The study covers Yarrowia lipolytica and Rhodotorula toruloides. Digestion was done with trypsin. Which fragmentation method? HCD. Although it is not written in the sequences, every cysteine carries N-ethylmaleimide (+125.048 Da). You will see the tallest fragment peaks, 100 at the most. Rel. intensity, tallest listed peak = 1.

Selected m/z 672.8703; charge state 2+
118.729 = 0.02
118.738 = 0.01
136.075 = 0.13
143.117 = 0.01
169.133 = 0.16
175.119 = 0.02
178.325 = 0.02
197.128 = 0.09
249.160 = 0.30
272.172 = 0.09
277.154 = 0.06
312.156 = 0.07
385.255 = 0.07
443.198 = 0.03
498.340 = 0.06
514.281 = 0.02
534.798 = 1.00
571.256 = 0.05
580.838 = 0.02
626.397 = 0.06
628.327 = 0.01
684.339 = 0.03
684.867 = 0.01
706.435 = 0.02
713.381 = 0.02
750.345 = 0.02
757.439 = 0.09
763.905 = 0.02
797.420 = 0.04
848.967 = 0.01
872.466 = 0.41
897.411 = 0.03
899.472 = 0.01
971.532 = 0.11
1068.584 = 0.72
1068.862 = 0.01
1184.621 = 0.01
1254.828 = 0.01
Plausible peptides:
- YIPVDMQILPR | 0.99
Formula: C62H101N15O16S
Precursor mass error: -0.8 ppm
Cleavages seen: 9 of 10
Observed mass: 1343.726 Da
Explained peaks: 136.075 Imm-Y; 169.133 internal PV-CO; 175.119 y1+; 197.128 internal PV; 249.160 a2+; 272.172 y2+; 277.154 b2+; 312.156 internal PVD; 385.255 y3+; 443.198 internal PVDM; 498.340 y4+; 534.798 y9++; 571.256 internal PVDMQ; 626.397 y5+; 684.339 internal PVDMQI; 757.439 y6+; 872.466 y7+; 971.532 y8+; 1068.584 y9+